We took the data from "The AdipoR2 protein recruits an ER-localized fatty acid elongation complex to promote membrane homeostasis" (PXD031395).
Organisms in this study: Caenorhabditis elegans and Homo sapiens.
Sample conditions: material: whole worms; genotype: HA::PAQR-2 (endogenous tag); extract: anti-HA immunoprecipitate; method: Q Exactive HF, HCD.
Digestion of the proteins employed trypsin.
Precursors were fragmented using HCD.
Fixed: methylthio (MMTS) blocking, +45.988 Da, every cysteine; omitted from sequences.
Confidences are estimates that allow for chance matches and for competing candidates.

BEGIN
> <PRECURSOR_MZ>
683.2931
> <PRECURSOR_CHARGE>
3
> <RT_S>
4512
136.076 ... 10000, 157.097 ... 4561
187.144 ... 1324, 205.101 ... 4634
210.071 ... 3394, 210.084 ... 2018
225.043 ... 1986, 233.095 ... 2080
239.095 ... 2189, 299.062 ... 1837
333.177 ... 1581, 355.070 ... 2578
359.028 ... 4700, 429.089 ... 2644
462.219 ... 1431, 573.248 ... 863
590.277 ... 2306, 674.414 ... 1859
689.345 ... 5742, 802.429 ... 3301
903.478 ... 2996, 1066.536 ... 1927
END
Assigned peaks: y3 333.18, y4 462.22, y5 590.28, y6 689.35, y7 802.43, y8 903.48, y9 1066.54, b2 233.10, y5-NH3 573.25, a2 205.10, Y immonium 136.08
Proposed sequence: TMEGDCEVAYTIVQEGEK, probability 0.90
Formula: C84H134N20O33S3 | Explained intensity: 56% | Bonds covered: 8 of 17